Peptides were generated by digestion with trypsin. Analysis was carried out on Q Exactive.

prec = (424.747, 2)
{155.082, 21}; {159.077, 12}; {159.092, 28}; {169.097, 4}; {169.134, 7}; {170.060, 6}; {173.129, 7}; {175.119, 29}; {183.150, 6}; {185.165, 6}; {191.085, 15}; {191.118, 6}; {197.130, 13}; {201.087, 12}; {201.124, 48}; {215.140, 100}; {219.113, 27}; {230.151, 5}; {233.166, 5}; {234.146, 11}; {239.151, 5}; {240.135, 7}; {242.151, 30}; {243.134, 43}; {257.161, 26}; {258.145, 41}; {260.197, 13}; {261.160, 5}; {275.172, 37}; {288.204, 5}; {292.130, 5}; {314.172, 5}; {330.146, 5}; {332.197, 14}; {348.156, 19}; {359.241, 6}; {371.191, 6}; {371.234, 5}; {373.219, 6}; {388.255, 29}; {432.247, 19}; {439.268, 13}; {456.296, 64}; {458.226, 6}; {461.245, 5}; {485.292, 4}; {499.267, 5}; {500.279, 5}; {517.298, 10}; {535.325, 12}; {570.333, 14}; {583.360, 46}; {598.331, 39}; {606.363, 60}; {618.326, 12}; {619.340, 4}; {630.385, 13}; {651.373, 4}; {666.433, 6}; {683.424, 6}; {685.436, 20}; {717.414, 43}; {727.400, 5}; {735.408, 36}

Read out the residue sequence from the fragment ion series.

From precursor m/z 424.747 and charge 2+, the neutral mass comes to 847.479 Da.

Start at 19.018 (water plus a proton) and follow the y series from the C-terminus:
y2 275.172: +256.154 = possibly K + Q (order not shown)
y3 388.255: +113.083 = L/I
y4 535.325: +147.070 = F
y5 606.363: +71.038 = A
y6 735.408: +129.045 = E
Interval from the last y ion to the full peptide (MH+): 113.08 = L/I

From a start of one proton (1.007), the b ions read from the N-terminal end:
b2 243.134: +242.127 = possibly E + L/I, or K + N (order not shown)
b3 314.172: +71.038 = A
b4 461.245: +147.073 = F
What is left from the last b ion to MH+ less water: 369.23 = residues not identified by this step

What the steps support is LEAFL[256.154]; they leave the rest open. L stands for leucine or isoleucine, which have the same mass.

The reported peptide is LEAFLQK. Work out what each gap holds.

Gap 256.154 -> QK (256.154)
Peptide mass: 847.480 Da (calculated).

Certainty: 0.98
Assigned peaks:
  215.140 a2
  243.134 b2
  257.161 y2-H2O
  258.145 y2-NH3
  275.172 y2
  314.172 b3
  330.146 EAF-H2O internal
  332.197 AFL internal
  348.156 EAF internal
  371.234 y3-NH3
  388.255 y3
  461.245 b4
  535.325 y4
  606.363 y5
  735.408 y6